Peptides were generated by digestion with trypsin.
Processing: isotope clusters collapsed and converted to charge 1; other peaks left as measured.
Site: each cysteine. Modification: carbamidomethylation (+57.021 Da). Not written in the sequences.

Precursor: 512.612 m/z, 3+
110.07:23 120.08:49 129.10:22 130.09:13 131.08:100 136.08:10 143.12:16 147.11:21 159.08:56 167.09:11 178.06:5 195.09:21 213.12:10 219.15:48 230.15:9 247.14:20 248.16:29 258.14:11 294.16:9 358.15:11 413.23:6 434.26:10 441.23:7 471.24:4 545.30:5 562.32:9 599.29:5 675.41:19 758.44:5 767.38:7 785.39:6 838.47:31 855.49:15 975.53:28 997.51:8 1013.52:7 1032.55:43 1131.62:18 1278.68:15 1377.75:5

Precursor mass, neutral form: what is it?
Subtract 1.00728 from the m/z and multiply the result by 3: 1534.814 Da.

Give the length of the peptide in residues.
Residue count: 14.

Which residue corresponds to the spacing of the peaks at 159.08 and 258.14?
gap=99.06; residue=valine (V); residue mass=99.07

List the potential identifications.
SAVFVGHYLQSVTK (prob. 99%)

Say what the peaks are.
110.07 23 H immonium
120.08 49 F immonium
129.10 22 y1-18
130.09 13 y1-17
131.08 100 a2
136.08 10 Y immonium
143.12 16 ?
147.11 21 y1
159.08 56 b2
167.09 11 internal GH-28
178.06 5 ?
195.09 21 internal GH
213.12 10 ?
219.15 48 internal VF-28
230.15 9 a3
247.14 20 internal VF
248.16 29 y2
258.14 11 b3
294.16 9 internal VGH
358.15 11 internal GHY
413.23 6 ?
434.26 10 y4
441.23 7 internal FVGH
471.24 4 internal GHYL
545.30 5 y5-17
562.32 9 y5
599.29 5 ?
675.41 19 y6
758.44 5 ?
767.38 7 ?
785.39 6 ?
838.47 31 y7
855.49 15 ?
975.53 28 y8
997.51 8 ?
1013.52 7 ?
1032.55 43 y9
1131.62 18 y10
1278.68 15 y11
1377.75 5 y12

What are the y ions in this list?
y1, y2, y4, y5, y6, y7, y8, y9, y10, y11 and y12.

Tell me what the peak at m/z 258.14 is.
The peak at m/z 258.14 is assigned to b3, which represents the first 3 residues (SAV), charge 1+.

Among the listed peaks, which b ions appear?
b2 and b3.